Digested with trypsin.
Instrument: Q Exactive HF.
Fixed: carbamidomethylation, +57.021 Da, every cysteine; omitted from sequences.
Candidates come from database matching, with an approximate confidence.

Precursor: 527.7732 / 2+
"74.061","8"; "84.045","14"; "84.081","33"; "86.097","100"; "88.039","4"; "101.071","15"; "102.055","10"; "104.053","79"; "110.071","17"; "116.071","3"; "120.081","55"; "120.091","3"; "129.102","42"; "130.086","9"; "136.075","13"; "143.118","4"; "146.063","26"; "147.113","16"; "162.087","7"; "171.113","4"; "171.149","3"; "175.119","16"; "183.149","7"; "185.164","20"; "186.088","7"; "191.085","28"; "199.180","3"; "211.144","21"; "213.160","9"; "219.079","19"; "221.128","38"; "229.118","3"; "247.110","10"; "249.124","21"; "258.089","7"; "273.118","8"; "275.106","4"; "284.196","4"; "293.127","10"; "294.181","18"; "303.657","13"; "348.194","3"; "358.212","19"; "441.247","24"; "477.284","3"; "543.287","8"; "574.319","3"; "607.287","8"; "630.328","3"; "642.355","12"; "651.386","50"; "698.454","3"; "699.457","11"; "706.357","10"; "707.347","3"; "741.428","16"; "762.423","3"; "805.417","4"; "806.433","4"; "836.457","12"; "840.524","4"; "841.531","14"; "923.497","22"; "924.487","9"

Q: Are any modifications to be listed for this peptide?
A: No, none to report.

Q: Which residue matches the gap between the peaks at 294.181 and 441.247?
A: Peak-to-peak difference 147.066; matches phenylalanine (F), residue mass 147.068.

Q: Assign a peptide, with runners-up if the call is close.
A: {"MSGQPLFFK": "99%"}

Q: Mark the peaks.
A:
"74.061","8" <unassigned>; "84.045","14" <imm(Q-NH3)>; "84.081","33" <imm(K-NH3)>; "86.097","100" <imm(L/I)>; "88.039","4" <unassigned>; "101.071","15" <imm(Q)>; "102.055","10" <unassigned>; "104.053","79" <imm(M)>; "110.071","17" <unassigned>; "116.071","3" <unassigned>; "120.081","55" <imm(F)>; "120.091","3" <unassigned>; "129.102","42" <y1-H2O+>; "130.086","9" <y1-NH3+>; "136.075","13" <unassigned>; "143.118","4" <unassigned>; "146.063","26" <unassigned>; "147.113","16" <y1+>; "162.087","7" <unassigned>; "171.113","4" <unassigned>; "171.149","3" <unassigned>; "175.119","16" <unassigned>; "183.149","7" <int. PL-CO>; "185.164","20" <unassigned>; "186.088","7" <int. GQ>; "191.085","28" <a2+>; "199.180","3" <unassigned>; "211.144","21" <int. PL>; "213.160","9" <unassigned>; "219.079","19" <b2+>; "221.128","38" <unassigned>; "229.118","3" <unassigned>; "247.110","10" <unassigned>; "249.124","21" <unassigned>; "258.089","7" <b3-H2O+>; "273.118","8" <int. SGQ>; "275.106","4" <unassigned>; "284.196","4" <unassigned>; "293.127","10" <unassigned>; "294.181","18" <y2+>; "303.657","13" <unassigned>; "348.194","3" <unassigned>; "358.212","19" <int. PLF>; "441.247","24" <y3+>; "477.284","3" <unassigned>; "543.287","8" <unassigned>; "574.319","3" <unassigned>; "607.287","8" <unassigned>; "630.328","3" <unassigned>; "642.355","12" <unassigned>; "651.386","50" <y5+>; "698.454","3" <unassigned>; "699.457","11" <unassigned>; "706.357","10" <unassigned>; "707.347","3" <unassigned>; "741.428","16" <unassigned>; "762.423","3" <y6-NH3+>; "805.417","4" <unassigned>; "806.433","4" <unassigned>; "836.457","12" <y7+>; "840.524","4" <unassigned>; "841.531","14" <unassigned>; "923.497","22" <y8+>; "924.487","9" <unassigned>